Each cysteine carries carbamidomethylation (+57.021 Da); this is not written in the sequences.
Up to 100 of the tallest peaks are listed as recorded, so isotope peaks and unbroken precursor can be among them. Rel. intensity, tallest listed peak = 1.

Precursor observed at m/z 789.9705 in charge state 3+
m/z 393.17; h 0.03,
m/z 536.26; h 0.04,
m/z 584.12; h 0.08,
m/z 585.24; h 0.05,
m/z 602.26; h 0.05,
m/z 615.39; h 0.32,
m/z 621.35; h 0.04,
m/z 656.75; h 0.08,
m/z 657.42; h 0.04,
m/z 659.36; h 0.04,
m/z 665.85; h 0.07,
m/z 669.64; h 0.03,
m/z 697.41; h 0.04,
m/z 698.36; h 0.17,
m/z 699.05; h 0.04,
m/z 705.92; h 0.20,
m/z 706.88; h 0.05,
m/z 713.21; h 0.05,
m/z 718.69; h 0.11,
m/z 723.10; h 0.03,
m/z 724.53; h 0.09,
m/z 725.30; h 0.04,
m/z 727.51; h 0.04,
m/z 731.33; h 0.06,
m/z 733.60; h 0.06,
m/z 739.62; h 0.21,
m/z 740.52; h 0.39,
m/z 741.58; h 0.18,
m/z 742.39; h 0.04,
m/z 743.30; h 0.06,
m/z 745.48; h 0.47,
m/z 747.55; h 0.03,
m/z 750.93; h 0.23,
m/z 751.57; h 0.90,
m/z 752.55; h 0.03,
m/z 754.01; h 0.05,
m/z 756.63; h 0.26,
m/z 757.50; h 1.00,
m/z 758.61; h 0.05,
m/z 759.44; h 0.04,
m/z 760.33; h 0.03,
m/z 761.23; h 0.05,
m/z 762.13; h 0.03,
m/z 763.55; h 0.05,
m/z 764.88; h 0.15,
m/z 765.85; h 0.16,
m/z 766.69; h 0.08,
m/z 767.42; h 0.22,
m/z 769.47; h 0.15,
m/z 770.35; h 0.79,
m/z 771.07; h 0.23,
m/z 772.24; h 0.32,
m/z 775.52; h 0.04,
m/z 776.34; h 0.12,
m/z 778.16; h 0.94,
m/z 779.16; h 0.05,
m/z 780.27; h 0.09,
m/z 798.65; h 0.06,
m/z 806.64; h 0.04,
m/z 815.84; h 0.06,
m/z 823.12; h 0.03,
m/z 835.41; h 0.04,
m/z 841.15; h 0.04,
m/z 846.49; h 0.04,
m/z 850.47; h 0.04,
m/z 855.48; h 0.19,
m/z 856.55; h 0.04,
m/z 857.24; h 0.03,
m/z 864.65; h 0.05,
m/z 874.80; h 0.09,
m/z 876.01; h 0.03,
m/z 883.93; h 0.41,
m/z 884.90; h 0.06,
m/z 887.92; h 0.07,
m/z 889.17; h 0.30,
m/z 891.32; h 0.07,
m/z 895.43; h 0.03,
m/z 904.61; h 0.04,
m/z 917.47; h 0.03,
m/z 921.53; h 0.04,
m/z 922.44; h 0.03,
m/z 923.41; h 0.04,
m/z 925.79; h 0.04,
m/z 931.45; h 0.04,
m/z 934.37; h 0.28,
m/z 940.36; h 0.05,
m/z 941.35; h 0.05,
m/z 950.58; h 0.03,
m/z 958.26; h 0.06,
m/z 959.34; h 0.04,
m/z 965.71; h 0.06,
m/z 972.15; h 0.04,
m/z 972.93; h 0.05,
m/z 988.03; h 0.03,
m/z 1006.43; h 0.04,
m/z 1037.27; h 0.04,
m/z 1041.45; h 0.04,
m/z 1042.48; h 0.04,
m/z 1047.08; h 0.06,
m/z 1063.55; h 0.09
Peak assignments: {"393.17": "y3", "621.35": "y5", "850.47": "y7", "615.39": "y10^2", "705.92": "y11^2", "756.63": "y12^2", "855.48": "y14^2", "883.93": "y15^2", "934.37": "y16^2", "602.26": "b5", "659.36": "b6", "656.75": "y11-H3PO4^2", "584.12": "b5-H2O", "1041.45": "b10-H3PO4", "750.93": "b13-H2O^2", "874.80": "b15^2 or y15-H2O^2", "757.50": "p-H3PO4^3"}
Candidate: EENQTGPTTT[Phospho]PS[Phospho]DTQDLDMK [90%]; alternatively EENQTGPTTT[Phospho]PSDT[Phospho]QDLDMK [5%]
Same sequence; the site is what is uncertain.
Modified residues: phosphorylation on T10 and phosphorylation on S12
Formula: C88H144N24O46P2S
Error: +1.4 ppm
Bond coverage: 9 of 19
Taxon: Mus musculus
Precursor neutral mass: 2366.890 Da

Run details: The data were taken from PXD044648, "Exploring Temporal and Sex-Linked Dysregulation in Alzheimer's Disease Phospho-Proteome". In terms of species, the sample is from Mus musculus. Sample conditions: material: hippocampus; time: 9 months of age; extract: TiO2-enriched phosphopeptides. The sample was digested using trypsin. Recorded with CID fragmentation (instrument: LTQ Orbitrap Elite). Fragment masses are of low resolution, good to about 0.5 m/z.